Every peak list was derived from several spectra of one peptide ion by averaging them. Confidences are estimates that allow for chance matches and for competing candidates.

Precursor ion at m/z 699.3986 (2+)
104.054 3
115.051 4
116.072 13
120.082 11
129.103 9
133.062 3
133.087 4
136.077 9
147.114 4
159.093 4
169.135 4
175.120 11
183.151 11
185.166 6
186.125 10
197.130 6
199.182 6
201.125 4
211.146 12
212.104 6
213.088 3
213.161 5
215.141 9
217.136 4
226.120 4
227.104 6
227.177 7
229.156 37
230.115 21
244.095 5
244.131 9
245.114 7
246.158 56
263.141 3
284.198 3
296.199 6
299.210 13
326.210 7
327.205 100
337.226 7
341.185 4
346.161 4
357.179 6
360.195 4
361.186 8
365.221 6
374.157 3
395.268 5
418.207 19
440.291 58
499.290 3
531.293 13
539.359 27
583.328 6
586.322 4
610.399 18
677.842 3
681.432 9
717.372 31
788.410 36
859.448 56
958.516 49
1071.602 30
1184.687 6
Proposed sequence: (+43.01)-AVILVAAWLGDAR (99%)
Mods: carbamylation on the N-terminus; Chemical formula: C64H104N18O17; Monoisotopic mass: 1396.7827 Da; Backbone bonds with an ion: 12 of 12; Residues the ladder does not order: none
Ion assignments:
| m/z | ion |
|---|---|
| 115.05 | b1 |
| 159.09 | imm. W |
| 175.12 | y1 |
| 185.17 | VI-CO internal |
| 186.13 | a2 |
| 199.18 | IL-CO internal |
| 213.16 | VI internal |
| 227.18 | IL internal |
| 244.10 | GDA internal |
| 246.16 | y2 |
| 284.20 | LVA internal |
| 299.21 | a3 |
| 327.21 | b3 |
| 357.18 | LGDA internal |
| 361.19 | y3 |
| 418.21 | y4 |
| 440.29 | b4 |
| 531.29 | y5 |
| 539.36 | b5 |
| 610.40 | b6 |
| 681.43 | b7 |
| 717.37 | y6 |
| 788.41 | y7 |
| 859.45 | y8 |
| 958.52 | y9 |
| 1071.60 | y10 |
| 1184.69 | y11 |

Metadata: Derived from Escherichia coli. Spectra were acquired by HCD fragmentation.